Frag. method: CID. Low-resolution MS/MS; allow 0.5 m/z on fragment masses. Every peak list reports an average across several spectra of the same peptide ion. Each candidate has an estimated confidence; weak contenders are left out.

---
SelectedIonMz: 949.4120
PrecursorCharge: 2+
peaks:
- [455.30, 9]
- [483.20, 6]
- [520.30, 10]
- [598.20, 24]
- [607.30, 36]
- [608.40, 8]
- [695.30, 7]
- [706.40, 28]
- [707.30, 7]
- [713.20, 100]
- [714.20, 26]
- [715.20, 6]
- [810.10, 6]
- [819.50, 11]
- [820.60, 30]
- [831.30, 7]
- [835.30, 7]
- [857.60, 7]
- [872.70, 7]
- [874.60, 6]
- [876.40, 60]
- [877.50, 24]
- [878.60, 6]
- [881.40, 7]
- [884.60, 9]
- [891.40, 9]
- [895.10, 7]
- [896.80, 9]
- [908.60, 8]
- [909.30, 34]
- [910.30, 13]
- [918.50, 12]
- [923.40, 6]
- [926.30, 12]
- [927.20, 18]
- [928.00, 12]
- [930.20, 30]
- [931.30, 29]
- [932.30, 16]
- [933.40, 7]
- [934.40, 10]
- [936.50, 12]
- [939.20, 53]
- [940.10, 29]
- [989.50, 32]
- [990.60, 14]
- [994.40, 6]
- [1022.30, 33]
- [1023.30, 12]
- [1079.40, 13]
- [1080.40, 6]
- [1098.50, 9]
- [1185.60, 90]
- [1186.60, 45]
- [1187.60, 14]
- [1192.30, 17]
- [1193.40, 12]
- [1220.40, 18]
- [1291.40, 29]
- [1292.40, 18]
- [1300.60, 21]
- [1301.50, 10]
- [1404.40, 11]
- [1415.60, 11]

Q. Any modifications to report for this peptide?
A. Yes, cyclised carbamidomethylation on C1 and carbamidomethylation on C16.

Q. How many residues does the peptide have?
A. Number of residues: 17.

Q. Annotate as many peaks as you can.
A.
520.30  y4
607.30  y5
706.40  y6
819.50  y7
876.40  y8
989.50  y9
1185.60  y11
1300.60  y12
1415.60  y13
820.60  y15²⁺
483.20  b4
598.20  b5
713.20  b6
810.10  b7
909.30  b8
1022.30  b9
1079.40  b10
1192.30  b11
1291.40  b12
695.30  b6-H2O
891.40  b8-H2O
881.40  a8
994.40  a9
455.30  b8²⁺ or a4
608.40  y5 13C
707.30  y6 13C
714.20  b6 13C
877.50  y8 13C
910.30  b8 13C
990.60  y9 13C
1023.30  b9 13C
1080.40  b10 13C
1186.60  y11 13C
1193.40  b11 13C
1292.40  b12 13C
1301.50  y12 13C

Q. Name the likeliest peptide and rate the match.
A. C(pyrocam)DSHDDPVLGLVSGQC(cam)R (confident, 99%)

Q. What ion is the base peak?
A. The ion b6 accounts for m/z 713.20: the first 6 residues (CDSHDD), charge 1+.

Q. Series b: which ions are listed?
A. b4, b5, b6, b7, b8, b9, b10, b11 and b12.

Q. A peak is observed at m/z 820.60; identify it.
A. Ion: y15²⁺. m/z: 820.60. Corresponds to the last 15 residues (SHDDPVLGLVSGQCR), charge 2+.